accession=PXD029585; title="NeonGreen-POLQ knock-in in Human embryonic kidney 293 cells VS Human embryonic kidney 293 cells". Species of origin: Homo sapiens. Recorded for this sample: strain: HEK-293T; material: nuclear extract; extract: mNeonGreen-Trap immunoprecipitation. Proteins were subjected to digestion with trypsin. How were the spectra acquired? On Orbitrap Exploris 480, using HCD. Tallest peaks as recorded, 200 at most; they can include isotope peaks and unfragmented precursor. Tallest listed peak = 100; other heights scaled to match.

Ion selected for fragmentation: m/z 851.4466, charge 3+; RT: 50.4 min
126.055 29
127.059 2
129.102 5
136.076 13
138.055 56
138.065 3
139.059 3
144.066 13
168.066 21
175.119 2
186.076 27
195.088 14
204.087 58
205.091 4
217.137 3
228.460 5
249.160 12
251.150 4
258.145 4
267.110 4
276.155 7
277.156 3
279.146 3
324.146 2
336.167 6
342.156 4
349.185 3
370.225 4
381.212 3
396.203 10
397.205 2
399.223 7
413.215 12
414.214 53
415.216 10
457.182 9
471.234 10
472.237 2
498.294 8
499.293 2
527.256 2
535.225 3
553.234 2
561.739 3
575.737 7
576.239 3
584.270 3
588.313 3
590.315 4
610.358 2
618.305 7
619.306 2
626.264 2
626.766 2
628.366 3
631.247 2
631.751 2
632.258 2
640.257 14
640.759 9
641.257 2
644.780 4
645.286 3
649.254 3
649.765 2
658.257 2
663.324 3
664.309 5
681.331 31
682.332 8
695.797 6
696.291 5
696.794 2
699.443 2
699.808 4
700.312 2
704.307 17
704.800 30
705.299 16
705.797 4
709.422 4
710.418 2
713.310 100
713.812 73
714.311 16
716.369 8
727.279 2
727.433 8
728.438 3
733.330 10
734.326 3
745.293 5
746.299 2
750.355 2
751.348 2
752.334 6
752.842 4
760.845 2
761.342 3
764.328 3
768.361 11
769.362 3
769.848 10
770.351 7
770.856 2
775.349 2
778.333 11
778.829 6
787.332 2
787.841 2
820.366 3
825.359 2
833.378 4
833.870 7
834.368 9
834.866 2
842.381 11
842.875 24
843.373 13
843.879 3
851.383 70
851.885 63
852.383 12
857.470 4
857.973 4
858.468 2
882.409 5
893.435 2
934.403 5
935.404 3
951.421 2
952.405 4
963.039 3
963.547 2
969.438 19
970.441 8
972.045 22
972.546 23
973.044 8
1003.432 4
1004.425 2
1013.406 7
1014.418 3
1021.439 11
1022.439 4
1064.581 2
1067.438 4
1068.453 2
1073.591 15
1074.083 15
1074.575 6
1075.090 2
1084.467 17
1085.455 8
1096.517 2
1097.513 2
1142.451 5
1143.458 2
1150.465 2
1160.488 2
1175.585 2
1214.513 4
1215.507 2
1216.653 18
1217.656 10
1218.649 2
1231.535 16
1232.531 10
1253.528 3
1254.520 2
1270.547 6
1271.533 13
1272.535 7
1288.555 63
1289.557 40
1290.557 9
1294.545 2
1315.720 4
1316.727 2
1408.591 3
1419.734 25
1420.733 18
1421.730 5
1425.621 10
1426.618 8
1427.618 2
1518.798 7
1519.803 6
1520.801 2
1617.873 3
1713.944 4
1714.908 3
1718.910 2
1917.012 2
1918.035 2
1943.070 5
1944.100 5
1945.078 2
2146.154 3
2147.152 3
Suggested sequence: not identified